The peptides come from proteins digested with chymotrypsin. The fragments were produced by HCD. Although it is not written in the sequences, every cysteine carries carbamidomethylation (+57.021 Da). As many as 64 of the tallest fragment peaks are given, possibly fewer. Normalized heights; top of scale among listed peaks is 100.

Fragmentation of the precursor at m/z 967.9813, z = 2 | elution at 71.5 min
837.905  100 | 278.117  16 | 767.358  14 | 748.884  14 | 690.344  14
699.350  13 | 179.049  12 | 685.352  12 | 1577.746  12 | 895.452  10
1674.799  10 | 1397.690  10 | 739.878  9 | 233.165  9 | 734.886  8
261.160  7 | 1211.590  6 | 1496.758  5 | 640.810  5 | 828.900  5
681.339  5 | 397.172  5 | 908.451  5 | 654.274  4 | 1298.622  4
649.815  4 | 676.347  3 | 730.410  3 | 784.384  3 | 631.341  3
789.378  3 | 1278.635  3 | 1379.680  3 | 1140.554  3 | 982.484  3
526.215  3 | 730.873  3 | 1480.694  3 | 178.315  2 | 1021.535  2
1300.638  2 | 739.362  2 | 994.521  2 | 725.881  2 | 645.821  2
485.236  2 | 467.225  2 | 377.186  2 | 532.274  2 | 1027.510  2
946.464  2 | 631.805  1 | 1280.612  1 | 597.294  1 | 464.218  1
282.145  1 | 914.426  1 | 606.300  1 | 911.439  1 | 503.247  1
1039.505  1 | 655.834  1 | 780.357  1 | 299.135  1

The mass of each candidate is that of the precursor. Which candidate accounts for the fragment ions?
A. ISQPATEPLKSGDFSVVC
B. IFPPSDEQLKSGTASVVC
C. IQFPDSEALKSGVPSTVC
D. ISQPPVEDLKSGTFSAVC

Final answer: B, IFPPSDEQLKSGTASVVC. Matching b and y ions: 5 for A, 17 for B, 3 for C and 3 for D.

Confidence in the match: almost certain, 99%
Annotation: y16^2 (837.905), y2 (278.117), y1 (179.049), y15 (1577.746), y16 (1674.799), a2 (233.165), b2 (261.160), y16-H2O^2 (828.900), int PPSD (397.172), y9 (908.451), int PPSDEQ (654.274), y15^2 (789.378), y12 (1278.635), int PPSDE (526.215), y14 (1480.694), y10 (1021.535), y3 (377.186), b9 (1027.510), y4 (464.218), int PPS (282.145), b8 (914.426), y17^2 (911.439), y8 (780.357)